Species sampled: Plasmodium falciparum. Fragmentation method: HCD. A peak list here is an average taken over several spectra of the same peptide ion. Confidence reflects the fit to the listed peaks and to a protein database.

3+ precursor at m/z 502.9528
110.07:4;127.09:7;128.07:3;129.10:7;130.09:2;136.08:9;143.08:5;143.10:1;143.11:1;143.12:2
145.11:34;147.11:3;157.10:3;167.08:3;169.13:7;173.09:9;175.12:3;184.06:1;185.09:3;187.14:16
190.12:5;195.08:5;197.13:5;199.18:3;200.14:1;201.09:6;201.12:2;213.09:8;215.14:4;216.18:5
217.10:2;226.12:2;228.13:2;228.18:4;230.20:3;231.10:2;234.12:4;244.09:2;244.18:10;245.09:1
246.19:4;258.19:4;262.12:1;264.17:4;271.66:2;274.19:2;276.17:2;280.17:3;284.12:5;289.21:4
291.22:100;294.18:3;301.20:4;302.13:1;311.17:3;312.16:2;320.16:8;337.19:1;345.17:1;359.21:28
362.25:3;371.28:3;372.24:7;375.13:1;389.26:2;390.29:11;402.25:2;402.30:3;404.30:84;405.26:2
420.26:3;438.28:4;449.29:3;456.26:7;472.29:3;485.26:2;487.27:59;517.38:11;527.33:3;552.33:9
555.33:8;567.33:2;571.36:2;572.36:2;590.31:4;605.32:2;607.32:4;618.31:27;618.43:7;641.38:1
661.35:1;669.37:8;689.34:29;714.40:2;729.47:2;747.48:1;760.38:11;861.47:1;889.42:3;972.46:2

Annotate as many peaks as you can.
291.22 -> y1, 404.30 -> y2, 487.27 -> b3, 145.11 -> tag ion, 689.34 -> b5, 618.31 -> b4, 187.14 -> int(TI-CO), 517.38 -> y3, 760.38 -> b6, 244.18 -> b1, 173.09 -> int(AE-CO), 213.09 -> int(ET-H2O), 372.24 -> b2, 618.43 -> y4, 201.09 -> int(AE), 216.18 -> a1, 143.08 -> int(AA), 197.13 -> int(TI-H2O), 284.12 -> int(AET-H2O), 215.14 -> int(TI), 590.31 -> a4, 889.42 -> b7, 972.46 -> b8-H2O, 244.09 -> int(QD), 729.47 -> y5-H2O, 231.10 -> int(ET), 274.19 -> y1-NH3, 375.13 -> int(QDM), 661.35 -> a5, 302.13 -> int(AET), 747.48 -> y5

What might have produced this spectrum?
(itraq4)-VQDMAAETILK(itraq4), high, 99%